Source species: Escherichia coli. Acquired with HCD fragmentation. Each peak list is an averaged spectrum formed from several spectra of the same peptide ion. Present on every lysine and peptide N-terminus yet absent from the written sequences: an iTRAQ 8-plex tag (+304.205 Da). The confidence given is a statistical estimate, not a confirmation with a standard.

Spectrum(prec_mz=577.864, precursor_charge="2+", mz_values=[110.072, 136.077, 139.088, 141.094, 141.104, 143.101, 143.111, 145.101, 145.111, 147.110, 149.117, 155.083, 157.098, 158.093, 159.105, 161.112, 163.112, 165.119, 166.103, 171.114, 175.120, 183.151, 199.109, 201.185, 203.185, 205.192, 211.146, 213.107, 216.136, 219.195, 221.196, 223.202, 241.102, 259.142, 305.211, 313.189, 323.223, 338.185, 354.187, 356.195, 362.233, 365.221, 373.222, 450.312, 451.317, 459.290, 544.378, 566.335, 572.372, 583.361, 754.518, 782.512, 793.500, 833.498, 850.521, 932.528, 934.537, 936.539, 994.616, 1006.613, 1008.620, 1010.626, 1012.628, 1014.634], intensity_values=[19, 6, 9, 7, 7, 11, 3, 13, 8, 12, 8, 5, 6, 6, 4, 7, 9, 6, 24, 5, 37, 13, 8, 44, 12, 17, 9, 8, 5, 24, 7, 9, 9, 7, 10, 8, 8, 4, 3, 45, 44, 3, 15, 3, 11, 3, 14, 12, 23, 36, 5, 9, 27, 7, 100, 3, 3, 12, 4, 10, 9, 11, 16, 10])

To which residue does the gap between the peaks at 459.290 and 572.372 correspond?
They sit 113.082 apart, and that matches leucine or isoleucine (L/I) (residue mass 113.084).

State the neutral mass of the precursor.
It is 1153.713 Da, since (m/z − 1.00728) × 2 gives that value.

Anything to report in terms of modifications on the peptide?
No, none.

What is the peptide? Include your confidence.
GPIPLPTR
Match confidence: very strong, 99%

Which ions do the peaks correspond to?
y3-NH3 at 356.195, b1 at 362.233, y1 at 175.120, y5 at 583.361, y7 at 793.500, b3 at 572.372, y3 at 373.222, a3 at 544.378, y5-NH3 at 566.335, intact tag at 305.211, b5 at 782.512, y2-NH3 at 259.142, y1-NH3 at 158.093, a5 at 754.518, b2 at 459.290

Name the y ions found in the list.
y1, y3, y5 and y7.